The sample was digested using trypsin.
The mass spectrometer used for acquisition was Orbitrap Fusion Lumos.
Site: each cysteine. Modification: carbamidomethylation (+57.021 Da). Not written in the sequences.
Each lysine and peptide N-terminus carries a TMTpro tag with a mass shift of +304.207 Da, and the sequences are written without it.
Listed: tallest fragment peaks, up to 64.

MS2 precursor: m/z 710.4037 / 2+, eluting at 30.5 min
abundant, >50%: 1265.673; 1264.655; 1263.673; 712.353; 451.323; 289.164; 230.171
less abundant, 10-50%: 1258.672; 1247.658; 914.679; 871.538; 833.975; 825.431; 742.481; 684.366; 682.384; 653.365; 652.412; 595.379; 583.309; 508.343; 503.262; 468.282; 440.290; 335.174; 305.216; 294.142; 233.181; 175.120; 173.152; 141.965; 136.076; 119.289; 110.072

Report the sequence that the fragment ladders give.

Neutral precursor mass: 1418.793 Da, from m/z 710.4037 at charge 2+.

Here is the y series, read from the C-terminus and starting from water plus a proton (19.018):
y1 451.323: +432.305 = K(+304.21)
y2 508.343: +57.020 = G
y3 595.379: +87.036 = S
Step from the final y ion to the whole peptide (MH+): 824.42 = an unread stretch

The b series goes from the N-terminus, and its starting value is a proton (1.007):
b1 468.282: +467.275 = Y with the terminal +304.21
b2 583.309: +115.027 = D
b3 712.353: +129.044 = E
b4 825.431: +113.078 = L/I
Remaining mass between the last b ion and MH+ - H2O: 576.36 = an unread stretch

Match: YDEISGK, calculated mass 1418.790 Da. Note that the steps do not separate L from I.

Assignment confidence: 0.99
Peak identities: 136.076 is imm Y; 305.216 is tag ion; 440.290 is a1; 451.323 is y1; 468.282 is b1; 508.343 is y2; 583.309 is b2; 595.379 is y3; 712.353 is b3; 825.431 is b4